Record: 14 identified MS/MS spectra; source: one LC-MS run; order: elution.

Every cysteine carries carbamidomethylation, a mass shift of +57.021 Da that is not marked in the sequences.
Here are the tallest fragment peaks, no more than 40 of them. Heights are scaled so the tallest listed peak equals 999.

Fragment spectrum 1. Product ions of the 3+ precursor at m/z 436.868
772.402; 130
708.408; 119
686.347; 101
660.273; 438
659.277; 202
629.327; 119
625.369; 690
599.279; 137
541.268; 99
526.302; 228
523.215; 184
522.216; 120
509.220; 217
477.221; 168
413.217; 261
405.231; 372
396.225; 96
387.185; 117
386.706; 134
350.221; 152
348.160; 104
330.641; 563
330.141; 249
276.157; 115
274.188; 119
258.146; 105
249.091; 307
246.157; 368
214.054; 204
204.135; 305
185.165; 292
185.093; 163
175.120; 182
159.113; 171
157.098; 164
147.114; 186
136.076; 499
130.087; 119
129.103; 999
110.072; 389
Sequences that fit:
* YKGEVHM[Oxidation]EDGK (probable)
Explained peaks:
mz,ion
110.07,imm H
129.10,y1-18
130.09,y1-17
136.08,imm Y
147.11,y1
204.14,y2
477.22,y9-64^2
509.22,y9^2

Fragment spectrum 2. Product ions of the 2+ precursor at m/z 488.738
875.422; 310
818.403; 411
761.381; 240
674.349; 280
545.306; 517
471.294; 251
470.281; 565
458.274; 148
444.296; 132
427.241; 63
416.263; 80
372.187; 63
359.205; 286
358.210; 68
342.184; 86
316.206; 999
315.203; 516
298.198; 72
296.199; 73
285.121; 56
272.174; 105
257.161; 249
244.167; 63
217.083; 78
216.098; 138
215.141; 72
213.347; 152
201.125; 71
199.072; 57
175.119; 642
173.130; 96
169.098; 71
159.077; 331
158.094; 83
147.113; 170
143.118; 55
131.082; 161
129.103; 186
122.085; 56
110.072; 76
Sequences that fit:
* TGGSESVSPR (confident)
Explained peaks:
mz,ion
131.08,a2
158.09,y1-17
159.08,b2
175.12,y1
199.07,int SE-18
216.10,b3
217.08,int SE
272.17,y2
285.12,b4-18
359.21,y3
372.19,y7-18^2
458.27,y4
545.31,y5
674.35,y6
761.38,y7
818.40,y8
875.42,y9

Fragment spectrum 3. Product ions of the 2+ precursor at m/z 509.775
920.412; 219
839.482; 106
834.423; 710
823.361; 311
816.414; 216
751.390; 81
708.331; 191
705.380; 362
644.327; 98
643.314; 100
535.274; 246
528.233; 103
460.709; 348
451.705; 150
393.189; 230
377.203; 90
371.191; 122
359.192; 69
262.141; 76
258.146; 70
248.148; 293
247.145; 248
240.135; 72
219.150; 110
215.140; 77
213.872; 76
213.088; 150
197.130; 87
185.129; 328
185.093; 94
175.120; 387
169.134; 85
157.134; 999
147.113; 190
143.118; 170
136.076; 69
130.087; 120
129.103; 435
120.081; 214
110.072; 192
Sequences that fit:
* AIEGIGTTEK (confident)
Explained peaks:
mz,ion
129.10,y1-18
130.09,y1-17
147.11,y1
157.13,a2
185.13,b2
258.15,y2-18
359.19,y3-18
371.19,b4
377.20,y3
535.27,y5
705.38,y7
816.41,y8-18
834.42,y8

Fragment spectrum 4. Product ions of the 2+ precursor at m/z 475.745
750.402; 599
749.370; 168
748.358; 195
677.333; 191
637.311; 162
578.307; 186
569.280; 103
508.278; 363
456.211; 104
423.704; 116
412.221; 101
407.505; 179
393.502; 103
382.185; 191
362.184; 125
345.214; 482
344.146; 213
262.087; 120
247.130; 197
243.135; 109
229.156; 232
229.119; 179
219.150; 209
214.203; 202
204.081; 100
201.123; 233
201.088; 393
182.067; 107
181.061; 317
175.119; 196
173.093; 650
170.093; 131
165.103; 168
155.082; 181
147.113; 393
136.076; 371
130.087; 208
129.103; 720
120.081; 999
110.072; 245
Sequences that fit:
* AELEYPTK (confident)
Explained peaks:
mz,ion
129.10,y1-18
130.09,y1-17
136.08,imm Y
147.11,y1
173.09,a2
201.09,b2
345.21,y3
508.28,y4
750.40,y6

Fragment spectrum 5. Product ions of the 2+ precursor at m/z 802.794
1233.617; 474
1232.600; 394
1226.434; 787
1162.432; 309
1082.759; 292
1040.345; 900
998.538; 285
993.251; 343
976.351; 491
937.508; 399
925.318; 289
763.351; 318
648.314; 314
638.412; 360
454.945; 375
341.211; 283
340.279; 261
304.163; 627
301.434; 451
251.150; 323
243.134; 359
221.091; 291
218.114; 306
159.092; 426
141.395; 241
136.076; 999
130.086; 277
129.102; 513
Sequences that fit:
* YGGTWDDDM[Oxidation]EDER (probable)
Explained peaks:
mz,ion
136.08,imm Y
159.09,imm W
221.09,b2
304.16,y2
925.32,y7
976.35,y8-64
1040.35,y8
1162.43,y9-64
1226.43,y9

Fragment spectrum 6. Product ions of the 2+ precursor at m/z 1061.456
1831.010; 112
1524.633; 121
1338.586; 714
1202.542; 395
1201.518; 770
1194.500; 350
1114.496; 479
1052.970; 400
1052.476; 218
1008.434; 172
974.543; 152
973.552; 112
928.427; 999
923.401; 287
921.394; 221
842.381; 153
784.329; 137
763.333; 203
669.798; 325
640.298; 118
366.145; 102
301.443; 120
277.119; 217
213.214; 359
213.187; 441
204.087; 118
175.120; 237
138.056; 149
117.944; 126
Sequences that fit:
* FEYSAWHSGEPNNGGNAER (probable)
Explained peaks:
mz,ion
175.12,y1
277.12,b2
669.80,y13^2
784.33,b6
921.39,b7
923.40,y17^2
928.43,y9
1008.43,b8
1114.50,y11
1194.50,b10
1201.52,y12
1338.59,y13
1524.63,y14

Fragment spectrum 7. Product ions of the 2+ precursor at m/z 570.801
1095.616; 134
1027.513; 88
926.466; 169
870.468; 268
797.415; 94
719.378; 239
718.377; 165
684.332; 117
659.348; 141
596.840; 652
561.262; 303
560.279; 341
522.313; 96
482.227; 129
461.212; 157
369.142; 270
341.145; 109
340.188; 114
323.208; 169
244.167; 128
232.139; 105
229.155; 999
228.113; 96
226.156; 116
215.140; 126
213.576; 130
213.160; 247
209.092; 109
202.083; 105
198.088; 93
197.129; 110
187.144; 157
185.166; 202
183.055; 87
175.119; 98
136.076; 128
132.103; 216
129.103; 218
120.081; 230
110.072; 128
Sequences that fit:
* LTELYNYPK (probable)
Explained peaks:
mz,ion
129.10,y1-18
136.08,imm Y
187.14,a2
197.13,b2-18
215.14,b2
226.16,y2-18
244.17,y2
684.33,y5
797.42,y6
926.47,y7
1027.51,y8

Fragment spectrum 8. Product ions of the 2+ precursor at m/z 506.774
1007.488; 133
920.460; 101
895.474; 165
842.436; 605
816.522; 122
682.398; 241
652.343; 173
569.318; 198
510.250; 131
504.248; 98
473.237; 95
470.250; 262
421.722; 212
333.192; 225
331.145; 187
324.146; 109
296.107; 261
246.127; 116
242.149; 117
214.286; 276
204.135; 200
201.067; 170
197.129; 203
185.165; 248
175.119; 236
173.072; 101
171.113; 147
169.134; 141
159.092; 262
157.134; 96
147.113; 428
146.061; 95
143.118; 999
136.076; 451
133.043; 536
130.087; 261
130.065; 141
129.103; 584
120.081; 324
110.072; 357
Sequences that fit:
* GICLVHWK (confident)
Explained peaks:
mz,ion
110.07,imm H
129.10,y1-18
130.09,y1-17
133.04,imm C(cam)
143.12,a2
147.11,y1
159.09,imm W
171.11,b2
324.15,int HW
331.15,b3
333.19,y2
421.72,y6^2
470.25,y3
510.25,int CLVH
569.32,y4
682.40,y5
842.44,y6

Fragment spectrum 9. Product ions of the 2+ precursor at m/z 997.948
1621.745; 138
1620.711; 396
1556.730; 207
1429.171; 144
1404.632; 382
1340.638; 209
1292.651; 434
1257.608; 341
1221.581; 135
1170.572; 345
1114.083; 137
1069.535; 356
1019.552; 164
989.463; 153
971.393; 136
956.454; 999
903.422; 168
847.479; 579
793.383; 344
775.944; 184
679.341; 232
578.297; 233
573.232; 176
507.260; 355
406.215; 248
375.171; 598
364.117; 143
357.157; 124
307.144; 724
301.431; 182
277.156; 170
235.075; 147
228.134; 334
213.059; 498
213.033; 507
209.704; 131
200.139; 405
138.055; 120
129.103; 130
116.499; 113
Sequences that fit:
* NIM[Oxidation]SEM[Oxidation]STIYNTATVCK (confident)
Explained peaks:
mz,ion
129.10,y1-18
200.14,a2
228.13,b2
235.08,int M[Oxidation]S
277.16,int IY
307.14,y2
357.16,b3-18
364.12,int M[Oxidation]SE
375.17,b3
406.22,y3
507.26,y4
573.23,b5-18
578.30,y5
679.34,y6
793.38,y7
956.45,y8
1069.54,y9
1170.57,y10
1257.61,y11
1404.63,y12
1556.73,y14-64
1620.71,y14

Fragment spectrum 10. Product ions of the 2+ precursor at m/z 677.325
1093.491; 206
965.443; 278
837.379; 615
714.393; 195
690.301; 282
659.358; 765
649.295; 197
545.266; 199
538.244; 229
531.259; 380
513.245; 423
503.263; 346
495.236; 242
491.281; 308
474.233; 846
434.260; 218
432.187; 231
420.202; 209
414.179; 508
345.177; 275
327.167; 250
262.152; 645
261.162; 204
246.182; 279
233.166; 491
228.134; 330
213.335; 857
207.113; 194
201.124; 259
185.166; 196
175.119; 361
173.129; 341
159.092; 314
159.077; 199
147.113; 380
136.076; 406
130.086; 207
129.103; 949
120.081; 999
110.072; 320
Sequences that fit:
* FLQQFTDPDSR (confident)
Explained peaks:
mz,ion
120.08,imm F
175.12,y1
233.17,a2
261.16,b2
262.15,y2
474.23,y4
538.24,y9-18^2
690.30,y6
837.38,y7
965.44,y8
1093.49,y9

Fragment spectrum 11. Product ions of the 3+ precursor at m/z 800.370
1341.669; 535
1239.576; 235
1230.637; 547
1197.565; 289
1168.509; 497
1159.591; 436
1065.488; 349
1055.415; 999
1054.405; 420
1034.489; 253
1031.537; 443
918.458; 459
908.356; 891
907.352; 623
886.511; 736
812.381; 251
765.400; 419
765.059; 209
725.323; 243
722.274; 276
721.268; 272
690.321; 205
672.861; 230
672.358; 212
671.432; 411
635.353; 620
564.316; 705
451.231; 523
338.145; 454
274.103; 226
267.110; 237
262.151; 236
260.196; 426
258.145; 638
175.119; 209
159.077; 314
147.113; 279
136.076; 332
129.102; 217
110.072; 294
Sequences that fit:
* RYNLQTEEYHDFLQEEER (probable)
Explained peaks:
mz,ion
110.07,imm H
136.08,imm Y
175.12,y1
725.32,b11^2
1034.49,b8
1065.49,y8

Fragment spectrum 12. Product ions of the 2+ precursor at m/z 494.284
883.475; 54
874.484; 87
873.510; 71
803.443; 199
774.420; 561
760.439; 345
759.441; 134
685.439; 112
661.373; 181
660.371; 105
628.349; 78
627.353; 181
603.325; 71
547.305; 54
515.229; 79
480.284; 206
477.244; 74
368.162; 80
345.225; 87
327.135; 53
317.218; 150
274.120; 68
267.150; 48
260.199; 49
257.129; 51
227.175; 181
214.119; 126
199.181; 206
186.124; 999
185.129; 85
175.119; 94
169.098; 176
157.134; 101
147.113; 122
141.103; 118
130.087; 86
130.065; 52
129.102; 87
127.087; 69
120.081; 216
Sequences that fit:
* LASLELWR (probable)
Explained peaks:
mz,ion
157.13,a2
175.12,y1
185.13,b2
603.33,y4
803.44,y6
874.48,y7

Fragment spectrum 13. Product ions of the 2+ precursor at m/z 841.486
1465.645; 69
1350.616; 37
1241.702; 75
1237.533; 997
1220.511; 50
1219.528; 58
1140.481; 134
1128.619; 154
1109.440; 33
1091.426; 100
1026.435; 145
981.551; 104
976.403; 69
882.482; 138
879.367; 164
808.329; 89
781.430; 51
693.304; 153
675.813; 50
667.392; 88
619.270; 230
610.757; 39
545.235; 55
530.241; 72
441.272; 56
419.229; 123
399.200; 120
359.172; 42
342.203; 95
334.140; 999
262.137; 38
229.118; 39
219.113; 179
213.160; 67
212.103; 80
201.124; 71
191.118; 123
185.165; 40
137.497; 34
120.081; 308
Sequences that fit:
* LVEVLFVTNPAVQPR (confident)
Explained peaks:
mz,ion
120.08,imm F
185.17,a2
213.16,b2
342.20,b3
441.27,b4
667.39,y6
781.43,y7
882.48,y8
981.55,y9
1128.62,y10
1241.70,y11
Apparently also in the isolation window: FADLPNFADYMHDK, charge 2, m/z 842.38; its peaks: b2 219.11, b3 334.14, y3 399.20, y4 530.24, y5 693.30, y6 808.33, y7 879.37, y8 1026.44, y9 1140.48, y10 1237.53, y11 1350.62, y12 1465.65

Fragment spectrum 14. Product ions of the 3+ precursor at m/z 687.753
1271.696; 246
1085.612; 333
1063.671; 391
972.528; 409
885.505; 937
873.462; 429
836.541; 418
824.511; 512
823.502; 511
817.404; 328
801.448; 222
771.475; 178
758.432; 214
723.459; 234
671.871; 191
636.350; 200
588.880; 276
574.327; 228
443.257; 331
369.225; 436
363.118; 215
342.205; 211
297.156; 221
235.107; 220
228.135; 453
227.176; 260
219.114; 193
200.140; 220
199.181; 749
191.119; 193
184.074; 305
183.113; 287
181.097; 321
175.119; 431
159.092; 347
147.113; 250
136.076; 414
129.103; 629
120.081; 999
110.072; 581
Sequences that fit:
* RVPILGSLLNLPGISGLVDK (probable)
Explained peaks:
mz,ion
120.08,b2-17^2
129.10,y1-18
147.11,y1
443.26,y9^2
588.88,b11^2
723.46,b7
836.54,b8
885.51,y9
1063.67,b10
Apparently also in the isolation window: LNSLCMAWLVDHVYAIR, charge 3, m/z 687.69; its peaks: y1 175.12, b2 228.14, y6 758.43, y7 873.46, y8 972.53, y9 1085.61, y10 1271.70

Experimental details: Organism of origin: Danio rerio. The sample: material: gastrointestinal tract. Proteolysis was carried out with trypsin. MS instrument: Q Exactive HF | fragmentation: HCD.